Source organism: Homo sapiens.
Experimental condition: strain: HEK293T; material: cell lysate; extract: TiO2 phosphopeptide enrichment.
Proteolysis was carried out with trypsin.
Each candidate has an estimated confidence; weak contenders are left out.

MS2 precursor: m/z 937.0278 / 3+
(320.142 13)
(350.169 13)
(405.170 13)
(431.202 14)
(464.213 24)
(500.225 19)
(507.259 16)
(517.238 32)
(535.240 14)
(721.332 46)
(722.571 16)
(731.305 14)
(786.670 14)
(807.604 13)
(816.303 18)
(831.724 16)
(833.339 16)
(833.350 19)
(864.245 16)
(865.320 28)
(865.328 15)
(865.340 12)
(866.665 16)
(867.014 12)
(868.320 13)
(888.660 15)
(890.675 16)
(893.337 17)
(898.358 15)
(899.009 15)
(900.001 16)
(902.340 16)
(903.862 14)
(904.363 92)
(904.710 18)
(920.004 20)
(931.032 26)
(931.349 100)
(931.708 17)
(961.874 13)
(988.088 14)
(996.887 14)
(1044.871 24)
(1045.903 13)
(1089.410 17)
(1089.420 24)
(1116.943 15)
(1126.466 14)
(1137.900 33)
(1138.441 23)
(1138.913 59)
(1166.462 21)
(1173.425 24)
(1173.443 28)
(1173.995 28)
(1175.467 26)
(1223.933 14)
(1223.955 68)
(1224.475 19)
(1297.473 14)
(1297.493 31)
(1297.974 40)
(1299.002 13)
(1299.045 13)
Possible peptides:
* NTFTAWS(ph)DEESDY(ph)EIDDRDVNK (50%)
* NTFTAWSDEES(ph)DY(ph)EIDDRDVNK (35%)
Protein match: La-related protein 1 (LARP1, Q6PKG0) | Position in protein: 621-642
Ion assignments, assuming the first: {"y7++": 431.202, "y11++": 731.305, "y14++": 903.862, "y16++": 1044.871, "y17++": 1137.900, "y18++": 1173.425, "y19++": 1223.955, "y19+++": 816.303, "y20++": 1297.493, "y20+++": 865.328, "y21+++": 899.009, "b4": 464.213, "b6": 721.332, "y21-H3PO4++": 1299.002, "b5-H2O": 517.238, "precursor-H3PO4+++": 904.363, "precursor-H2O+++": 931.032, "precursor-NH3+++": 931.349}